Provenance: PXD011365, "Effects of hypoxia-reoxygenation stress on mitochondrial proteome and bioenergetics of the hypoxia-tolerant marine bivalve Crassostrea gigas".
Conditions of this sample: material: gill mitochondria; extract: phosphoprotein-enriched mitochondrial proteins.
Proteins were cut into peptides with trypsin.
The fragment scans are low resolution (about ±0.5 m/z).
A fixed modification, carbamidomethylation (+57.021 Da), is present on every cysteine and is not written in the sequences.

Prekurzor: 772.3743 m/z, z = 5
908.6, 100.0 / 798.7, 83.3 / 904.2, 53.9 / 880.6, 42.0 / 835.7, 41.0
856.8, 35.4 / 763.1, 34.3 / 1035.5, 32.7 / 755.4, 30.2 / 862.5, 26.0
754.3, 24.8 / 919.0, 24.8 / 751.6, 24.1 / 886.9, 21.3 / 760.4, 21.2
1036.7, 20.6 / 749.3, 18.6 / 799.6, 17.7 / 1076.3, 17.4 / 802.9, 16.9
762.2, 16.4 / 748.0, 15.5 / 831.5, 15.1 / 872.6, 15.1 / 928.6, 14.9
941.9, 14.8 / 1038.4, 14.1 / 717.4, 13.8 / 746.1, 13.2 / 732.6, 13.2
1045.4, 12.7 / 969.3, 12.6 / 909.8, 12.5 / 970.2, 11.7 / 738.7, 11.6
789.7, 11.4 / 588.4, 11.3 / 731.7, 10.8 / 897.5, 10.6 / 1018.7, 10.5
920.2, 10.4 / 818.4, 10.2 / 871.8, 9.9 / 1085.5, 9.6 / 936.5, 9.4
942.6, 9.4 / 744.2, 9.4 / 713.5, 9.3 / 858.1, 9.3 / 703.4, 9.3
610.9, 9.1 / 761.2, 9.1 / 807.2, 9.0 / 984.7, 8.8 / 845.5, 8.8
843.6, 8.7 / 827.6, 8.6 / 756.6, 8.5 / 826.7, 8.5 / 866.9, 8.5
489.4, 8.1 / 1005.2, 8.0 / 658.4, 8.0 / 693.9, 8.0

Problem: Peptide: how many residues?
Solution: It has 36 residues.

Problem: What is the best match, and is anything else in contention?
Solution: DLSGFIDGTENAADEESRQNIAVDKETGGSYVITQK (99%)

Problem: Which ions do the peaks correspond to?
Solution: 489.4 y4+, 588.4 y5+, 751.6 y6+, 763.1 y14++, 798.7 y15++, 856.8 y23+++, 880.6 y24+++, 904.2 y25+++, 1018.7 b19++ or y28+++, 1035.5 b10+, 1036.7 b10+ isotope

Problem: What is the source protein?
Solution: Deferrochelatase/peroxidase YfeX (A0A8W8IQC9), residues 211 to 246 (other genes whose proteins hold it: 9).